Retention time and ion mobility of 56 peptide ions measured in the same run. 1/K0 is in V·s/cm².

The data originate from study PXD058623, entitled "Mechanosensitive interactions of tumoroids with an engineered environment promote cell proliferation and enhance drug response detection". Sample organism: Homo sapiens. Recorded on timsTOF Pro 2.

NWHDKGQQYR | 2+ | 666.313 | 6.8 min | 0.881
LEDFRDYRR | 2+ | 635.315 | 12.9 min | 0.893
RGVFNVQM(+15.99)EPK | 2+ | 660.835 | 13.9 min | 0.933
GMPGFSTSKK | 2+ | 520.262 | 11.8 min | 0.811
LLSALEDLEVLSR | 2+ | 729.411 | 41.7 min | 0.964
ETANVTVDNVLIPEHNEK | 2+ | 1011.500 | 25.6 min | 1.131
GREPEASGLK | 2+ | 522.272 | 6.9 min | 0.815
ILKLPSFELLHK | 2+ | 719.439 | 33.1 min | 0.978
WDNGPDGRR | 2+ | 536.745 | 6.9 min | 0.803
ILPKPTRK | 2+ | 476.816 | 6.2 min | 0.798
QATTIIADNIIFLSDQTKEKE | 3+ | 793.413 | 37.0 min | 0.994
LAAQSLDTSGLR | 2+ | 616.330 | 20.2 min | 0.877
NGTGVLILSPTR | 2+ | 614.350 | 28.2 min | 0.888
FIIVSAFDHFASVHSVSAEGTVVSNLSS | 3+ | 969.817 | 40.2 min | 1.030
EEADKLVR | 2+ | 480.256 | 8.5 min | 0.802
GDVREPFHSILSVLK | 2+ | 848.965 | 34.8 min | 1.068
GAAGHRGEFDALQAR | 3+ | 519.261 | 12.7 min | 0.782
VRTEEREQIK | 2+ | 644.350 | 5.5 min | 0.895
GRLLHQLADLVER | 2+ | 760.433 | 31.1 min | 1.016
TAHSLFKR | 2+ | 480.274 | 8.1 min | 0.793
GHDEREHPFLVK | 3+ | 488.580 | 11.2 min | 0.769
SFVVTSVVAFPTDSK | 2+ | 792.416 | 35.6 min | 1.078
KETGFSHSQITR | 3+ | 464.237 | 7.8 min | 0.773
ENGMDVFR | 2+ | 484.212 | 22.0 min | 0.785
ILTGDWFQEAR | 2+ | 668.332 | 33.5 min | 0.929
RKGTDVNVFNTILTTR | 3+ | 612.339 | 30.7 min | 0.815
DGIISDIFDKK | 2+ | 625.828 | 34.2 min | 0.925
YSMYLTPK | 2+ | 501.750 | 21.9 min | 0.830
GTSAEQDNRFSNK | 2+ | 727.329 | 6.6 min | 0.941
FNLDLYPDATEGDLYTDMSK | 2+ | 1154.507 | 38.9 min | 1.222
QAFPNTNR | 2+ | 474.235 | 9.8 min | 0.764
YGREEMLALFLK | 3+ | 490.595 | 36.9 min | 0.766
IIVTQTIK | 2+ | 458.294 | 17.7 min | 0.776
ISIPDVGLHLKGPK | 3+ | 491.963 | 29.0 min | 0.761
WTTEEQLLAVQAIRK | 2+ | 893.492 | 31.1 min | 1.145
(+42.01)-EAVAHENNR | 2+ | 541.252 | 11.2 min | 0.859
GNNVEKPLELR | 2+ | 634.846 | 14.9 min | 0.925
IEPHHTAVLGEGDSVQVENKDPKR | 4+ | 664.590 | 11.2 min | 0.893
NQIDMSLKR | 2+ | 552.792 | 14.0 min | 0.858
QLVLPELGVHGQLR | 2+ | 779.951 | 31.7 min | 1.054
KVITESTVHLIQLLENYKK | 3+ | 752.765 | 35.2 min | 0.962
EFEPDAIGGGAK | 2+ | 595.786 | 19.3 min | 0.856
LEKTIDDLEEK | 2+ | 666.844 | 15.2 min | 0.967
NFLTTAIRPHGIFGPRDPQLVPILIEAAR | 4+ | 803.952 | 41.2 min | 1.023
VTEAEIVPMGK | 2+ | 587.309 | 22.3 min | 0.886
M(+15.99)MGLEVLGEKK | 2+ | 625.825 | 22.2 min | 0.923
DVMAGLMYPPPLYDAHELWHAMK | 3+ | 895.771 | 41.0 min | 1.009
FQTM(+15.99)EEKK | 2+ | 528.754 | 5.2 min | 0.823
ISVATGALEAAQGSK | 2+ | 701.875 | 22.9 min | 1.026
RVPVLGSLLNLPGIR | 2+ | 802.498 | 40.0 min | 1.038
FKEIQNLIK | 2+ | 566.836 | 22.6 min | 0.883
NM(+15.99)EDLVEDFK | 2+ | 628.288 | 24.5 min | 0.904
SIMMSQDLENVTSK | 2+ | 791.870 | 27.9 min | 1.004
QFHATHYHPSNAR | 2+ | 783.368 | 6.6 min | 1.015
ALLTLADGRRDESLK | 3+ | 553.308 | 20.5 min | 0.808
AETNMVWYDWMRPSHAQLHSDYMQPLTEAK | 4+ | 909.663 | 34.9 min | 0.972